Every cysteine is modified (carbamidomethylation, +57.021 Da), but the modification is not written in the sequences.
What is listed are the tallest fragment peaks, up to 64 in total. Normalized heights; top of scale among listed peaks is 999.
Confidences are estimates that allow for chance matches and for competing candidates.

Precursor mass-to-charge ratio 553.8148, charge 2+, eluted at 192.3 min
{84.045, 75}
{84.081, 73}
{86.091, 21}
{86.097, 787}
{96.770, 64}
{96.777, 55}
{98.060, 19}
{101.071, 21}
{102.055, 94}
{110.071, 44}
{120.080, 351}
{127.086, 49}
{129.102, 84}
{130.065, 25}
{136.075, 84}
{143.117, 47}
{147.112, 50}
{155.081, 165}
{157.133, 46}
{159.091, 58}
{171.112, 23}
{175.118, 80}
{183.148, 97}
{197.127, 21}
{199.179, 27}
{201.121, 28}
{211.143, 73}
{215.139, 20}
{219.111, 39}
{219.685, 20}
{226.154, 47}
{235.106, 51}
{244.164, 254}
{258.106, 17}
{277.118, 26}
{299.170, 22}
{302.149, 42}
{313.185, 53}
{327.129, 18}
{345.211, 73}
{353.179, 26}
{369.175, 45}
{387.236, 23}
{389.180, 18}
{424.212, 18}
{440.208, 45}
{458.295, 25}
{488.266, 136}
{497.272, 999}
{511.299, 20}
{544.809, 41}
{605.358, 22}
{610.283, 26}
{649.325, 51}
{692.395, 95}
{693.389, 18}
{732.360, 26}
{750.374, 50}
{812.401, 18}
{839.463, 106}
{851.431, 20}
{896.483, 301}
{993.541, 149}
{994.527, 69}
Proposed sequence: IPGFSFLTPK (prob. 99%)
Modified residues: none; Share of listed intensity explained: 75%; Stretches of unproven order: none
Peak assignments: y9++ (497.272); imm. L/I (86.097); imm. F (120.080); y8 (896.483); y2 (244.164); int. PG (155.081); y9 (993.541); y9-H2O++ (488.266); y7 (839.463); a2 (183.148); y6 (692.395); y1-H2O (129.102); b2 (211.143); imm. K-NH3 (84.081); y3 (345.211); b6 (649.325); int. FS (235.106); y1 (147.112); int. PG-CO (127.086); y2-H2O (226.154); int. PGF (302.149); precursor-H2O++ (544.809); y4 (458.295); y5 (605.358); int. LT-H2O (197.127); int. LT (215.139); int. PGFS (389.180)

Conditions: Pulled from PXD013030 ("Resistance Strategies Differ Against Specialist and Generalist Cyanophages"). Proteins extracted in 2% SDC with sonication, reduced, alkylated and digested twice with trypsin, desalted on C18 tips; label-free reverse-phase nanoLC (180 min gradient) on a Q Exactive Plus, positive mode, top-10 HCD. Recorded for this sample: organism: Synechococcus; treatment: cyanophage infection. Protease for the digest: trypsin. Fragmentation was done with HCD.